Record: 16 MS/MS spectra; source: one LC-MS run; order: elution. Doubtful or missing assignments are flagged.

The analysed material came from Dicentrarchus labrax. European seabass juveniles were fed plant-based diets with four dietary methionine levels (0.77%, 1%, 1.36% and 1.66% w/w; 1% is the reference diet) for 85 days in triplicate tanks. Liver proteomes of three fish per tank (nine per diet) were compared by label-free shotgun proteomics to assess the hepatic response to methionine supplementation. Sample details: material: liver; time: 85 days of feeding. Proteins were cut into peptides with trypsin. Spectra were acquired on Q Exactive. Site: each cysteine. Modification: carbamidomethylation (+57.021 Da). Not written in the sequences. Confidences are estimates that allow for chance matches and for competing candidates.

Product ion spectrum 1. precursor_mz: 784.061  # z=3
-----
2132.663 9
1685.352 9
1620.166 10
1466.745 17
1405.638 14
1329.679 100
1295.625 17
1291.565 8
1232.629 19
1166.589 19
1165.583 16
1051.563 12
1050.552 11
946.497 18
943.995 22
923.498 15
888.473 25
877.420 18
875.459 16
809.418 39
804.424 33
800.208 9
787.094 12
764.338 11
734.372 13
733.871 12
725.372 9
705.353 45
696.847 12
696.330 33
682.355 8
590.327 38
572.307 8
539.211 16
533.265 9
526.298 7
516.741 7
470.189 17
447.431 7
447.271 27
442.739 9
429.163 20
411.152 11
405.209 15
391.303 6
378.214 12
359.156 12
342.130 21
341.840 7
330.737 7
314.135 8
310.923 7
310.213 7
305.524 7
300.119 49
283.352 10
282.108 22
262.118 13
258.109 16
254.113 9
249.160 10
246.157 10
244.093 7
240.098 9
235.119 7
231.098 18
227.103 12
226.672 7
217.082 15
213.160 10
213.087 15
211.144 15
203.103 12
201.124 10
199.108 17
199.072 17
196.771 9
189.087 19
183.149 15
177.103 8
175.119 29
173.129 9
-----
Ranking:
1. DTTEQPLVHPGSAAAAVDSASAVR (very likely)
Chemical formula: C98H160N30O37
Species: Dicentrarchus labrax
Marked peaks: {"y1": 175.12, "y6": 590.33, "y7": 705.35, "y8": 804.42, "y9": 875.46, "y10": 946.50, "y14": 1232.63, "y15": 1329.68, "y16": 1466.75, "y16^2+": 733.87, "y19^2+": 888.47, "b2": 217.08, "y20-17^2+": 944.00, "b2-18": 199.07, "b3-18": 300.12, "b4-18": 429.16, "a2": 189.09, "PLV internal": 310.21, "TEQ internal": 359.16, "PLVH internal": 447.27, "y16^2+ 13C": 734.37}
Probable second peptide in the scan: SSPEDQILYQTER/2 at m/z 783.37, with y3 405.21, y4 533.27, y5 696.33, y6 809.42, y9 1165.58

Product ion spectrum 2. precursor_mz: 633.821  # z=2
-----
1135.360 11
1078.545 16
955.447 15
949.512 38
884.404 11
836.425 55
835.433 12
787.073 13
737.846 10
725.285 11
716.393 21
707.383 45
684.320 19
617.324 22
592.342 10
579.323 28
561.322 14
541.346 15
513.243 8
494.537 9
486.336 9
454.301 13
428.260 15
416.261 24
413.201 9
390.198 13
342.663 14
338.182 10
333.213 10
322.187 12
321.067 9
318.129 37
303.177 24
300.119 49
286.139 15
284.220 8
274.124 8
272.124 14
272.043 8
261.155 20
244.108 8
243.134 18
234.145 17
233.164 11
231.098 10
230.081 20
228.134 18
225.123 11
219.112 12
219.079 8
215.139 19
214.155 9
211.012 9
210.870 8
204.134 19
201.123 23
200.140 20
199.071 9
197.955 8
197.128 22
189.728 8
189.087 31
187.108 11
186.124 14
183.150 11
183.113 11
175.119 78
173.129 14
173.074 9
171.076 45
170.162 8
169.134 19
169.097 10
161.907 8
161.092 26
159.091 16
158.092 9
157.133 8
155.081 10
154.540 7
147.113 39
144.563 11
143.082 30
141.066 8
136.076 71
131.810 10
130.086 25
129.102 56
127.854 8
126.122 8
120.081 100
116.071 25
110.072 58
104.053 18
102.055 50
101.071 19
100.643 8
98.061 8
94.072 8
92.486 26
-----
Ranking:
1. STELEQYLQR (near certain)
Chemical formula: C54H87N15O20
Marked peaks: {"y1": 175.12, "y2": 303.18, "y3": 416.26, "y4": 579.32, "y5": 707.38, "y6": 836.43, "y7": 949.51, "y8": 1078.55, "b2": 189.09, "b3": 318.13, "y1-17": 158.09, "b2-18": 171.08, "b3-18": 300.12, "b4-18": 413.20, "a2": 161.09, "imm Q": 101.07, "imm E": 102.06, "imm Y": 136.08}

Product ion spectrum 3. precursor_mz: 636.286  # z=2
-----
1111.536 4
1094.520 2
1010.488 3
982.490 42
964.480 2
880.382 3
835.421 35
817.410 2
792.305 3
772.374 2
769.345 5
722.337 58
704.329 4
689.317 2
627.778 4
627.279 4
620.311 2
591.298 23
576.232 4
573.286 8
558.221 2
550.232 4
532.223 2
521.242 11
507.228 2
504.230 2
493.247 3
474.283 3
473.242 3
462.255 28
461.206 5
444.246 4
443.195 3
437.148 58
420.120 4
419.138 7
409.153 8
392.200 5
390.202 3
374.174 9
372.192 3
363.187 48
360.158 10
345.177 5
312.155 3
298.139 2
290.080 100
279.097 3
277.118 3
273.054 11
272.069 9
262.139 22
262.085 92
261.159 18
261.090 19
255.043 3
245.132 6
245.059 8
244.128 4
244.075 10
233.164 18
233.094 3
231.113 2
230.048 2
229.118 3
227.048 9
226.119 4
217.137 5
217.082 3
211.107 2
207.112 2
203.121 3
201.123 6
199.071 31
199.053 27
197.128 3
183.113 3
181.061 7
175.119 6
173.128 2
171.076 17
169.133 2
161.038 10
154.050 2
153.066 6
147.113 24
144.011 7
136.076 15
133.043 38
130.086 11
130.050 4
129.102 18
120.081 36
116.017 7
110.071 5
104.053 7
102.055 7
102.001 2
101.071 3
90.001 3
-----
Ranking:
1. CEFIMEVTDK (near certain)
Chemical formula: C54H86N12O19S2
Marked peaks: {"y1": 147.11, "y2": 262.14, "y3": 363.19, "y4": 462.26, "y5": 591.30, "y6": 722.34, "y7": 835.42, "y8": 982.49, "y9": 1111.54, "b2": 290.08, "b3": 437.15, "b4": 550.23, "y1-18": 129.10, "y1-17": 130.09, "y2-18": 244.13, "y3-18": 345.18, "y4-18": 444.25, "y5-18": 573.29, "y6-18": 704.33, "y7-18": 817.41, "y8-18": 964.48, "b2-18": 272.07, "b3-18": 419.14, "b4-18": 532.22, "b6-18": 792.31, "a1": 133.04, "a2": 262.09, "a3": 409.15, "p-18^2+": 627.28, "VT-28 internal": 173.13, "VT-18 internal": 183.11, "TD-18 internal": 199.07, "VT internal": 201.12, "EV-18 internal": 211.11, "TD internal": 217.08, "IM-28 internal": 217.14, "EV internal": 229.12, "ME-28 internal": 233.09, "FI-28 internal": 233.16, "IM internal": 245.13, "ME internal": 261.09, "FI internal": 261.16, "EF internal": 277.12, "MEV internal": 360.16, "EFI-18 internal": 372.19, "IME internal": 374.17, "EFI internal": 390.20, "FIM internal": 392.20, "MEVT internal": 461.21, "IMEV internal": 473.24, "EFIM internal": 521.24, "imm E": 102.06, "imm M": 104.05, "imm F": 120.08, "p-18^2+ 13C": 627.78}

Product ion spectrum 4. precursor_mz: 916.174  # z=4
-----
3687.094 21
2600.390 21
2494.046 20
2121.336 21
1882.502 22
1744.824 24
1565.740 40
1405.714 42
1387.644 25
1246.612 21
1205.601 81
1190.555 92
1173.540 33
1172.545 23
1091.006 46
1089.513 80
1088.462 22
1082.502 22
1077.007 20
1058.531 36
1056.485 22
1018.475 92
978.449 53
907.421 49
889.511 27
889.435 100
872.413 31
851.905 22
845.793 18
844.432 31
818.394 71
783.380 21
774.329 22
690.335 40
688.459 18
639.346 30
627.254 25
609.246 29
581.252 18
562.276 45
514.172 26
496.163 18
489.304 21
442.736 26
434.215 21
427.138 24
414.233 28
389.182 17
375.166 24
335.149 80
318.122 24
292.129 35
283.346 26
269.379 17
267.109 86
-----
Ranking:
1. KGVEPQPNFIDHMSYPDPGAYQTAEAQQQVCR (very likely)
Chemical formula: C158H237N45O52S2
Species: Dicentrarchus labrax
Marked peaks: {"y2": 335.15, "y3": 434.22, "y4": 562.28, "y5": 690.34, "y6": 818.39, "y7": 889.44, "y8": 1018.48, "y9": 1089.51, "y10": 1190.56, "b4": 414.23, "b6": 639.35, "b15^2+": 872.41, "b17^2+": 978.45, "b20^2+": 1091.01, "b21^2+": 1172.55, "y2-17": 318.12, "y10-17": 1173.54, "b20-17^2+": 1082.50, "YQ internal": 292.13, "PGAY internal": 389.18}

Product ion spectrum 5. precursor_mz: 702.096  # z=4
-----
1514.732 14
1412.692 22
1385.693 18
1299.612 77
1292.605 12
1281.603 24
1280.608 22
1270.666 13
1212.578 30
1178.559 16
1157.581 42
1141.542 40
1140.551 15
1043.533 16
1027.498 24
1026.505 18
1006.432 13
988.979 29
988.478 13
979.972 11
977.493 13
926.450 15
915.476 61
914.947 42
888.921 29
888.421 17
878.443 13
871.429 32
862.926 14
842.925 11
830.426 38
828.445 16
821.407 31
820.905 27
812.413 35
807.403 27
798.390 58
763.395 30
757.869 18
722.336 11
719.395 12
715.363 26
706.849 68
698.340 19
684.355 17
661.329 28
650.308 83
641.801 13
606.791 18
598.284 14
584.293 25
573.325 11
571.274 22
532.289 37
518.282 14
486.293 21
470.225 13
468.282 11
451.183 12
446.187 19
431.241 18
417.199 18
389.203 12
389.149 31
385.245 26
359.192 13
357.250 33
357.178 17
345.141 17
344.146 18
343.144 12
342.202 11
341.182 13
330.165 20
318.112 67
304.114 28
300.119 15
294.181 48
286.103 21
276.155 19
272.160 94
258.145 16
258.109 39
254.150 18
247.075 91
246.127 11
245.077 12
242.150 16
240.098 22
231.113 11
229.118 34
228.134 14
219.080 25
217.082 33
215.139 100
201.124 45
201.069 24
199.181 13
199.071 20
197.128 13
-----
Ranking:
1. TLGITSEQFSTDLLSANTQHETHFK (near certain)
Chemical formula: C122H189N33O43
Species: Dicentrarchus labrax
Marked peaks: {"y2": 294.18, "y3": 431.24, "y4": 532.29, "y5": 661.33, "y6": 798.39, "y7": 926.45, "y8": 1027.50, "y9": 1141.54, "y9^2+": 571.27, "y10": 1212.58, "y10^2+": 606.79, "y11": 1299.61, "y11^2+": 650.31, "y12": 1412.69, "y12^2+": 706.85, "y13^2+": 763.40, "y14^2+": 820.91, "y15^2+": 871.43, "y16^2+": 914.95, "y17^2+": 988.48, "b2": 215.14, "b3": 272.16, "b4": 385.25, "b5": 486.29, "b6": 573.33, "b8": 830.43, "b9": 977.49, "b12": 1280.61, "y10-17^2+": 598.28, "y11-18": 1281.60, "y11-17^2+": 641.80, "y12-17^2+": 698.34, "y17-17^2+": 979.97, "b2-18": 197.13, "b3-18": 254.15, "b5-18": 468.28, "b7-18": 684.36, "b8-18": 812.41, "a4": 357.25, "SE-18 internal": 199.07, "LS internal": 201.12, "SE internal": 217.08, "DL internal": 229.12, "EQ-18 internal": 240.10, "EQ internal": 258.11, "STD-18 internal": 286.10, "STD internal": 304.11, "TDL internal": 330.17, "DLL internal": 342.20, "SEQ internal": 345.14, "GITS internal": 359.19, "STDL internal": 417.20, "TSEQ internal": 446.19, "FSTD internal": 451.18, "y14^2+ 13C": 821.41, "y17^2+ 13C": 988.98}

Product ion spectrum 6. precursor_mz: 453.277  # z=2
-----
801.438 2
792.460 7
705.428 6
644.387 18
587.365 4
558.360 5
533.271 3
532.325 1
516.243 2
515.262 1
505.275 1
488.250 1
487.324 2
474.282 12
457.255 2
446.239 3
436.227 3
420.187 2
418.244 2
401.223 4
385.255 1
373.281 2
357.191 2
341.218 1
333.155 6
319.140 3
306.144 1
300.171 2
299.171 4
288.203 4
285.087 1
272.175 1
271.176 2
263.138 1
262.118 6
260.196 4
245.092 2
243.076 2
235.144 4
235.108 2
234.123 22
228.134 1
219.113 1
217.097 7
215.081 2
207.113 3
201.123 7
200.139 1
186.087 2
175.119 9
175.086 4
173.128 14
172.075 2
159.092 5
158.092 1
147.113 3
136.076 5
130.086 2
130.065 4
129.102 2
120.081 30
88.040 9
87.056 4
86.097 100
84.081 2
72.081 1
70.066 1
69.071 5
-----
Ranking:
1. ISFANLLK (near certain)
Chemical formula: C43H72N10O11
Species: Dicentrarchus labrax
Marked peaks: {"y1": 147.11, "y2": 260.20, "y3": 373.28, "y4": 487.32, "y5": 558.36, "y6": 705.43, "y7": 792.46, "b2": 201.12, "b5": 533.27, "y1-18": 129.10, "y1-17": 130.09, "b5-18": 515.26, "b5-17": 516.24, "a2": 173.13, "a5": 505.28, "AN-28 internal": 158.09, "AN internal": 186.09, "NL-28 internal": 200.14, "SF-28 internal": 207.11, "SF-18 internal": 217.10, "FA internal": 219.11, "NL internal": 228.13, "SF internal": 235.11, "ANL internal": 299.17, "SFA internal": 306.14, "FAN internal": 333.16, "NLL internal": 341.22, "SFAN internal": 420.19, "FANL internal": 446.24, "imm K-17": 84.08, "imm L/I": 86.10, "imm N": 87.06, "imm F": 120.08}
Probable second peptide in the scan: NFGIWLR/2 at m/z 453.25, with y1 175.12, b2 262.12, y2 288.20, b3 319.14, y3 474.28, y4 587.37, y5 644.39

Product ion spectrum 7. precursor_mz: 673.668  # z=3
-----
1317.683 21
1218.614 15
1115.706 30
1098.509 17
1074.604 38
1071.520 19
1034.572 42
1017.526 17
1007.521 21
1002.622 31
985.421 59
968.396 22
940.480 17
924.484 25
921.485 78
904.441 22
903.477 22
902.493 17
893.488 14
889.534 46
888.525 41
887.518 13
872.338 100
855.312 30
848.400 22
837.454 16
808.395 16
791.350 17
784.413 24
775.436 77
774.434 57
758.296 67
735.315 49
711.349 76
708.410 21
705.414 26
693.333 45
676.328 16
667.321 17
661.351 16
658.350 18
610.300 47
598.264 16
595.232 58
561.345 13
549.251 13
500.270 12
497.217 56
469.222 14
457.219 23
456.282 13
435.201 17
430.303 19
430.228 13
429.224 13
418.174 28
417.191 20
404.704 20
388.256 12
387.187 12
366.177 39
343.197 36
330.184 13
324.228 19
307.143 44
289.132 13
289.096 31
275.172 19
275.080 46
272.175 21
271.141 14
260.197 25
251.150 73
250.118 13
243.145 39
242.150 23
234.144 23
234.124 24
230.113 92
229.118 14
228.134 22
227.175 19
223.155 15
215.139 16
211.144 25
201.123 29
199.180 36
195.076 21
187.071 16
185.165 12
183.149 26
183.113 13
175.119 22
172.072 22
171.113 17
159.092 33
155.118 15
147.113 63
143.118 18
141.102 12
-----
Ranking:
1. LDHMITPLLLNYCQCK (near certain)
Chemical formula: C88H143N23O25S3
Species: Dicentrarchus labrax
Marked peaks: {"y1": 147.11, "y2": 307.14, "y3": 435.20, "y4": 595.23, "y5": 758.30, "y6": 872.34, "y7": 985.42, "y8": 1098.51, "b2": 229.12, "b3": 366.18, "b4": 497.22, "b5": 610.30, "b6": 711.35, "b7": 808.40, "b7^2+": 404.70, "b8": 921.49, "b9": 1034.57, "y2-18": 289.13, "y3-18": 417.19, "y3-17": 418.17, "y6-17": 855.31, "y7-17": 968.40, "b6-18": 693.33, "b8-18": 903.48, "a2": 201.12, "a4": 469.22, "a8": 893.49, "PLL internal": 324.23}

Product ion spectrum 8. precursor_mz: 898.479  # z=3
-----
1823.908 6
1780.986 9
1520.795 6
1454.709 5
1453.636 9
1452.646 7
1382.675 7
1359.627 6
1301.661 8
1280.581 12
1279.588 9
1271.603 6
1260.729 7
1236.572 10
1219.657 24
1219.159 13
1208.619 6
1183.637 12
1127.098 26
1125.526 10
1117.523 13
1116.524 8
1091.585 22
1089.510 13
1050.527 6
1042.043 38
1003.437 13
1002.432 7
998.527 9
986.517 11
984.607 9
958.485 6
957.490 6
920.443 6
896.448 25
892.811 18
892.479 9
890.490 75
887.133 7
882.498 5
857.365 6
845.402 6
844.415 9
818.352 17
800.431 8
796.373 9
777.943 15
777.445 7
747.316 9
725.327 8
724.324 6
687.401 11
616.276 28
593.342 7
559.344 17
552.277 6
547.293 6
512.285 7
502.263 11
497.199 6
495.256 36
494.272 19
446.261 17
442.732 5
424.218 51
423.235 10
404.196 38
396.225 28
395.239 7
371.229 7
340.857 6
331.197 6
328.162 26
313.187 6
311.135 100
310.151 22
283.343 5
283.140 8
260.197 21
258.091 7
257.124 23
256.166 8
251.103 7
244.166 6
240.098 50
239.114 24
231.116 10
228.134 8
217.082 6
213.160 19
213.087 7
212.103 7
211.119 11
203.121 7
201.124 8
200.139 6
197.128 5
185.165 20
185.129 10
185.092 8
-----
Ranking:
1. QQALAVSTDPEHRFELALQLGELK (near certain)
Chemical formula: C119H193N33O38
Species: Dicentrarchus labrax
Marked peaks: {"y2": 260.20, "y4": 446.26, "y5": 559.34, "y6": 687.40, "y9": 984.61, "y11": 1260.73, "y13^2+": 777.45, "y15^2+": 890.49, "y17^2+": 998.53, "y18^2+": 1042.04, "y19^2+": 1091.59, "y20^2+": 1127.10, "y21^2+": 1183.64, "y22^2+": 1219.16, "b2": 257.12, "b3": 328.16, "b5": 512.29, "y3-18": 371.23, "b2-18": 239.11, "b2-17": 240.10, "b3-18": 310.15, "b3-17": 311.14, "b4-18": 423.24, "b4-17": 424.22, "b5-18": 494.27, "b5-17": 495.26, "b6-18": 593.34, "b9-18": 896.45, "b22-18^2+": 1208.62, "p-18^3+": 892.48, "p-17^3+": 892.81, "DP-28 internal": 185.09, "AL internal": 185.13, "DP internal": 213.09, "TD internal": 217.08, "ALA internal": 256.17, "QAL internal": 313.19, "PEHRFE internal": 796.37, "y22^2+ 13C": 1219.66}
Probable second peptide in the scan: IVMSEFGTIAMPDPCK/2 at m/z 898.42, with b2 213.16, y3 404.20, y5 616.28, y6 747.32, y7 818.35, y10 1089.51, y11 1236.57, y13 1452.65

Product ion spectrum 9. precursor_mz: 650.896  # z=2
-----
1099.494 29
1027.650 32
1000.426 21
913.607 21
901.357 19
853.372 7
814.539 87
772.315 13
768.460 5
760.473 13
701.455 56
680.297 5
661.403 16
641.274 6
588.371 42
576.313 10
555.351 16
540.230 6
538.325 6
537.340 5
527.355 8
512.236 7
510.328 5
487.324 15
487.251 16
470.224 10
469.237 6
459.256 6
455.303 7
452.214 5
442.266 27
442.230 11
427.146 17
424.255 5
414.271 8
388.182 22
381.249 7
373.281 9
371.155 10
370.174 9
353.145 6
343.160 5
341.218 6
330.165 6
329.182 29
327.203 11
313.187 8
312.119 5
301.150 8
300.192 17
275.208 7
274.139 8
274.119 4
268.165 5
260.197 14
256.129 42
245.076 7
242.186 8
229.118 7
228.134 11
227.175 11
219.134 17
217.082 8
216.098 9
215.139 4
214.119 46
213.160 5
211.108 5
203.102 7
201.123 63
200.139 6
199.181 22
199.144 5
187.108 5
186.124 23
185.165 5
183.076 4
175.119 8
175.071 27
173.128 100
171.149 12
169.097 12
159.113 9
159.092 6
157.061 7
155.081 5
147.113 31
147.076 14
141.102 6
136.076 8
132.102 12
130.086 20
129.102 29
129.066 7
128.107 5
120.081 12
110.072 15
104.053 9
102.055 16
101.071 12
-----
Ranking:
1. SSVNVLLTNLIK (near certain)
Chemical formula: C58H105N15O18
Marked peaks: {"y1": 147.11, "y2": 260.20, "y3": 373.28, "y4": 487.32, "y5": 588.37, "y6": 701.46, "y7": 814.54, "y8": 913.61, "y9": 1027.65, "b2": 175.07, "b3": 274.14, "b4": 388.18, "b5": 487.25, "y1-18": 129.10, "y1-17": 130.09, "y2-18": 242.19, "y10-17^2+": 555.35, "b2-18": 157.06, "b3-18": 256.13, "b4-18": 370.17, "b4-17": 371.16, "b5-18": 469.24, "b5-17": 470.22, "a2": 147.08, "a5": 459.26, "SVN internal": 301.15, "VNV internal": 313.19, "NVL internal": 327.20, "LTN internal": 329.18, "NLI internal": 341.22, "LLTN internal": 442.27}

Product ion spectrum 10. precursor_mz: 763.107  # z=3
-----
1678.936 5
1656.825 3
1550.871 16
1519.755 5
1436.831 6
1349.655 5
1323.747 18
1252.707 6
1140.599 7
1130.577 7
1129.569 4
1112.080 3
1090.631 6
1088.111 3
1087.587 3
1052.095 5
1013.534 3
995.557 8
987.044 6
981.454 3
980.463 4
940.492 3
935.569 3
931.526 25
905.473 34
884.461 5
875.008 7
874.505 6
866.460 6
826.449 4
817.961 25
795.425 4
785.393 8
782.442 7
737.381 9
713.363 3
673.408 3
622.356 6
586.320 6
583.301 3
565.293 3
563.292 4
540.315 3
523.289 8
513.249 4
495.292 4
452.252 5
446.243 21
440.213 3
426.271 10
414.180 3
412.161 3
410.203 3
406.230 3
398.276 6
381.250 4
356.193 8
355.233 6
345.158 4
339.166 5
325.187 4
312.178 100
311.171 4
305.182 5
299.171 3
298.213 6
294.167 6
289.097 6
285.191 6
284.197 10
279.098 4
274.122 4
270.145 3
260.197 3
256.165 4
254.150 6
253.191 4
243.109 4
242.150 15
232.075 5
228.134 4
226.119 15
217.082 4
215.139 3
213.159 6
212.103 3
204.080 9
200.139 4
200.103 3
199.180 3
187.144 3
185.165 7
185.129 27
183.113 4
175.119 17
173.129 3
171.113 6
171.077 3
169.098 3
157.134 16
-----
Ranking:
1. LALQNIASMVRPGGILIIDHR (near certain)
Chemical formula: C101H175N31O27S
Species: Dicentrarchus labrax
Marked peaks: {"y1": 175.12, "y2": 312.18, "y10": 1090.63, "y12^2+": 673.41, "y14^2+": 782.44, "y17^2+": 931.53, "y18^2+": 995.56, "y19^2+": 1052.10, "b2": 185.13, "b3": 298.21, "b4": 426.27, "b5": 540.32, "y2-18": 294.17, "y18-17^2+": 987.04, "b5-17": 523.29, "a2": 157.13, "a4": 398.28, "PGG internal": 212.10, "GGI internal": 228.13, "GIL internal": 284.20, "NIA internal": 299.17, "PGGI internal": 325.19, "LQN internal": 356.19}

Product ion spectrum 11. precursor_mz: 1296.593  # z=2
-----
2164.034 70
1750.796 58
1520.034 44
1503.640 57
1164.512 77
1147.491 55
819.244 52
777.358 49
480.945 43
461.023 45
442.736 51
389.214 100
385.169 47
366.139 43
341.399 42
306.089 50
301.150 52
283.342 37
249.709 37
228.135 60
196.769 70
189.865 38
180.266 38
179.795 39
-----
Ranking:
1. SVNLDQWTQEQVQCVQEMGNAK (toss-up)
Marked peaks: {"y4": 389.21, "y7": 777.36, "y10": 1164.51, "b3": 301.15, "y10-17": 1147.49, "y13-17": 1503.64}

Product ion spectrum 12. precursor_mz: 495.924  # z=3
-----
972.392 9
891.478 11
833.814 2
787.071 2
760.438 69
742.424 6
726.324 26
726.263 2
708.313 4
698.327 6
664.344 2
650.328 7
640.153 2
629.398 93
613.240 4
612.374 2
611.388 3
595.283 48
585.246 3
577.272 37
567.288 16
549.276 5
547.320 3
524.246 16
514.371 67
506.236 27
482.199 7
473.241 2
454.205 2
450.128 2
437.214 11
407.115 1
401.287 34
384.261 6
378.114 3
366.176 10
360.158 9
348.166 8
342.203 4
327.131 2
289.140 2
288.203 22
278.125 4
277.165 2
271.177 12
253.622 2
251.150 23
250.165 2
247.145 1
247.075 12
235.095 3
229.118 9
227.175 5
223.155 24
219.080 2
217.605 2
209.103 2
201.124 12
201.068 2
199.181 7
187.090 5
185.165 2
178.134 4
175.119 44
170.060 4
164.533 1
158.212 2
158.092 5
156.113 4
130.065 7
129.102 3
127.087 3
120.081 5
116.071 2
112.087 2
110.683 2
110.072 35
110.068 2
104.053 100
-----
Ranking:
1. HIDASAMMDLLLR (near certain)
Chemical formula: C63H108N18O19S2
Species: Dicentrarchus labrax
Marked peaks: {"y1": 175.12, "y2": 288.20, "y3": 401.29, "y4": 514.37, "y5": 629.40, "y6": 760.44, "y7": 891.48, "b2": 251.15, "b3": 366.18, "b4": 437.21, "b5": 524.25, "b6": 595.28, "b7": 726.32, "b9": 972.39, "y1-17": 158.09, "y2-17": 271.18, "y3-17": 384.26, "y5-18": 611.39, "y5-17": 612.37, "y6-18": 742.42, "b3-18": 348.17, "b5-18": 506.24, "b5-18^2+": 253.62, "b6-18": 577.27, "b6-18^2+": 289.14, "b7-18": 708.31, "a2": 223.16, "a6": 567.29, "a7": 698.33, "LL-28 internal": 199.18, "ID-28 internal": 201.12, "MD-28 internal": 219.08, "LL internal": 227.18, "ID internal": 229.12, "MD internal": 247.08, "DLL internal": 342.20, "MDL internal": 360.16, "MMD internal": 378.11, "MDLL internal": 473.24, "imm M": 104.05, "imm H": 110.07, "imm R-17": 112.09}

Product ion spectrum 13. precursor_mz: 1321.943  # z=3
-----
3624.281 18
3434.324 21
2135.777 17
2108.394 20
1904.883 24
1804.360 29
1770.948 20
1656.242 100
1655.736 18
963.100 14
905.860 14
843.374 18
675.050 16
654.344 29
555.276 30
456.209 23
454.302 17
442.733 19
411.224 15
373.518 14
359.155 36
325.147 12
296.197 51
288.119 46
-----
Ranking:
1. DTAAPVVPELSSDVDTSNFDDIEEDRGEEETFPIPK (toss-up)
Marked peaks: {"y4": 454.30, "y29^2+": 1655.74, "b3": 288.12, "b4": 359.16, "b5": 456.21, "b6": 555.28, "b7": 654.34, "PVV internal": 296.20}

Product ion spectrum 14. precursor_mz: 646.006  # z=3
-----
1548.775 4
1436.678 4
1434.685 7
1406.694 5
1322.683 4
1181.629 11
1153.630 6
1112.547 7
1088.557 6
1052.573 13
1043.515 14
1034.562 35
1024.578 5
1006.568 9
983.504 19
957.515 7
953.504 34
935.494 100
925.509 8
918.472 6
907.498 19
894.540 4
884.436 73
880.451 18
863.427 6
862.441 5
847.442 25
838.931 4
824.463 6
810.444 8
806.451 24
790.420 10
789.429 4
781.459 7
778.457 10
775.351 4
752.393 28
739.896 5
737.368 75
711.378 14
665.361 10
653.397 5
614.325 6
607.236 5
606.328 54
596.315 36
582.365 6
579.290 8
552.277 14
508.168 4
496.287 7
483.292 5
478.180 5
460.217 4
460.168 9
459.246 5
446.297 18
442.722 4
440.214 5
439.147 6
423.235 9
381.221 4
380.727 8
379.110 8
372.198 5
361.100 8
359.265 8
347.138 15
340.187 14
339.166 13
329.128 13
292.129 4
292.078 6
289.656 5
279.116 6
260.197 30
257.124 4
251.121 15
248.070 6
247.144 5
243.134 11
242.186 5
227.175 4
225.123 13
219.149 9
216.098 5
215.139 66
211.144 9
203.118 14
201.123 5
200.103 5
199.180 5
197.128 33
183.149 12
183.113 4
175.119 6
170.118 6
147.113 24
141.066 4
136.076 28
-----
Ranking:
1. ELNTRPLEVFMCSVLK (near certain)
Chemical formula: C85H142N22O25S2
Species: Dicentrarchus labrax
Marked peaks: {"y1": 147.11, "y2": 260.20, "y3": 359.27, "y4": 446.30, "y5": 606.33, "y6": 737.37, "y7": 884.44, "y7^2+": 442.72, "y8": 983.50, "y9": 1112.55, "y11": 1322.68, "y12^2+": 739.90, "y13^2+": 790.42, "y14^2+": 847.44, "b2": 243.13, "b5": 614.33, "b6": 711.38, "b7": 824.46, "b8": 953.50, "b9": 1052.57, "y2-18": 242.19, "y14-17^2+": 838.93, "b2-18": 225.12, "b3-18": 339.17, "b4-18": 440.21, "b5-18": 596.32, "b7-18": 806.45, "b8-18": 935.49, "b9-18": 1034.56, "b10-18": 1181.63, "a2": 215.14, "a8": 925.51, "a9": 1024.58, "PL-28 internal": 183.15, "PL internal": 211.14, "NT internal": 216.10, "VF-28 internal": 219.15, "VF internal": 247.14, "CS internal": 248.07, "FM-28 internal": 251.12, "FM internal": 279.12, "MC internal": 292.08, "CSV-18 internal": 329.13, "PLE internal": 340.19, "CSV internal": 347.14, "MCS-18 internal": 361.10, "NTR internal": 372.20, "MCS internal": 379.11, "FMC internal": 439.15, "MCSV internal": 478.18, "RPLE internal": 496.29}

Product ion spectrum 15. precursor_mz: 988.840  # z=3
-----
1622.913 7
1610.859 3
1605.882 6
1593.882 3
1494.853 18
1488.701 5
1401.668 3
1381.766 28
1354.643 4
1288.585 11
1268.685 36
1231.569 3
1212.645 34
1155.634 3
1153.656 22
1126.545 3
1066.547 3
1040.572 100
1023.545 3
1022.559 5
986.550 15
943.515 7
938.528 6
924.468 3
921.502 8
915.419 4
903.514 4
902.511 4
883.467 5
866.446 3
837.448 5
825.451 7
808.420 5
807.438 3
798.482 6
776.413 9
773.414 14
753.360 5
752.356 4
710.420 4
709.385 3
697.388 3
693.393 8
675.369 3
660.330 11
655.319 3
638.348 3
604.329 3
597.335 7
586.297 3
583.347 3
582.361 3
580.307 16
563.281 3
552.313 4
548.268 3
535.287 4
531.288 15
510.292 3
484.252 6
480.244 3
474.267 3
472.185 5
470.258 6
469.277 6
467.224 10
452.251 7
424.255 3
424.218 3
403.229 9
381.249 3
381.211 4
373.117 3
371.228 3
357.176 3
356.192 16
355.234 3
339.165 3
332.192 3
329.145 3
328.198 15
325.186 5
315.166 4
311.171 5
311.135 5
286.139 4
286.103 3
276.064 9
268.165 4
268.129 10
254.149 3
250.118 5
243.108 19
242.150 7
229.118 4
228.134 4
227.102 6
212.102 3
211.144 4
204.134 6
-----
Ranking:
1. DCPVPNLFNSPIPTSLPEPLTASEVAAK (very likely)
Chemical formula: C132H210N32O43S
Species: Dicentrarchus labrax
Marked peaks: {"y6": 604.33, "y7": 675.37, "y8": 776.41, "y10": 986.55, "y12": 1212.65, "y16": 1610.86, "b2": 276.06, "b3": 373.12, "b4": 472.19, "b12": 1354.64, "y4-17": 371.23}
Probable second peptide in the scan: GANIQLLDLPGIIEGAAQGK/2 at m/z 989.55, with y2 204.13, b3 243.11, y3 332.19, b4 356.19, y4 403.23, y5 474.27, b5 484.25, y6 531.29, b6 597.34, y7 660.33, b7 710.42, y8 773.41, b8 825.45, b9 938.53, y10 943.52, y11 1040.57, y12 1153.66, y13 1268.69, y14 1381.77, y15 1494.85, y16 1622.91

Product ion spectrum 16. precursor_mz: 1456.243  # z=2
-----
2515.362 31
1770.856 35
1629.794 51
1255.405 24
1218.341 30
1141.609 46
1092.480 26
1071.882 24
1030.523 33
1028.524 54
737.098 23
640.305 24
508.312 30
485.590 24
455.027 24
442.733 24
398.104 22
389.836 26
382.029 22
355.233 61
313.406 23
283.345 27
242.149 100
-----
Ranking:
1. IQLINNMLDQVDEMIIGGGMAFTFLK (toss-up)
Marked peaks: {"y4": 508.31, "y10": 1028.52, "y11": 1141.61, "y15": 1629.79, "b2": 242.15, "b3": 355.23, "b15": 1770.86}